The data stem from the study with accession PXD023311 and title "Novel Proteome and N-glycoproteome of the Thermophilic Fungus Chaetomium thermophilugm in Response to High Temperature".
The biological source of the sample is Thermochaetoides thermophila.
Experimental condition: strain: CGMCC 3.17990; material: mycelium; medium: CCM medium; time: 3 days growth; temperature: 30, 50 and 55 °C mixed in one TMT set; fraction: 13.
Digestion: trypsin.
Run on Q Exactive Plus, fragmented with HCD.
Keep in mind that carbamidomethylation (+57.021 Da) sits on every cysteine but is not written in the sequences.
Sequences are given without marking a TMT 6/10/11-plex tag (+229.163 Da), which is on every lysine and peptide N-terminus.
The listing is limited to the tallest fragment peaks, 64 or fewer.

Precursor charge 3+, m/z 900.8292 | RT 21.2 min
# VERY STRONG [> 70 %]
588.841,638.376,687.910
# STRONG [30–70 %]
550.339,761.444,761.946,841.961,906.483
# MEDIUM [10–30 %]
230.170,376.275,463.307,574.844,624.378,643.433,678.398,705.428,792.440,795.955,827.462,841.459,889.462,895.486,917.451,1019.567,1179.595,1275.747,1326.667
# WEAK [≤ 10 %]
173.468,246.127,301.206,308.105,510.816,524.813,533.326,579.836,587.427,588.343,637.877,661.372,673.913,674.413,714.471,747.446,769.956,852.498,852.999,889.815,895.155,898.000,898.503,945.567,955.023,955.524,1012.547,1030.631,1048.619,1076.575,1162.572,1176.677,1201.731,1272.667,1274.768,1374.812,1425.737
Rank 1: KGPYGSQVVFCINNQSSK [confident, 99%]
Mass error: -0.6 ppm
Intensity explained: 77%
Cleavages seen: 13 of 17
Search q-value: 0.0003
Source protein: alpha-amylase (CTHT_0020660, G0S3D9)
Position in protein: 421-438
Order not fixed by the main ion series: G2-S6
Labelled peaks: intact tag = 230.170 | int. FC = 308.105 | y1 = 376.275 | y2 = 463.307 | b6^2 = 524.813 | y3 = 550.339 | b7-H2O^2 = 579.836 | b1 = 587.427 | b7^2 = 588.841 | b8^2 = 638.376 | y4-NH3 = 661.372 | y4 = 678.398 | b9^2 = 687.910 | b10^2 = 761.444 | b10^2 13C = 761.946 | y5 = 792.440 | b11^2 = 841.459 | b11^2 13C = 841.961 | y6-NH3 = 889.462 | precursor-NH3^3 = 895.155 | precursor-NH3^3 13C = 895.486 | b12^2 = 898.000 | b12^2 13C = 898.503 | y6 = 906.483 | b13^2 = 955.023 | b13^2 13C = 955.524 | y7 = 1019.567 | b6 = 1048.619 | y8-NH3 = 1162.572 | b7 = 1176.677 | y8 = 1179.595 | b8 = 1275.747 | y9 = 1326.667 | b9 = 1374.812 | y10 = 1425.737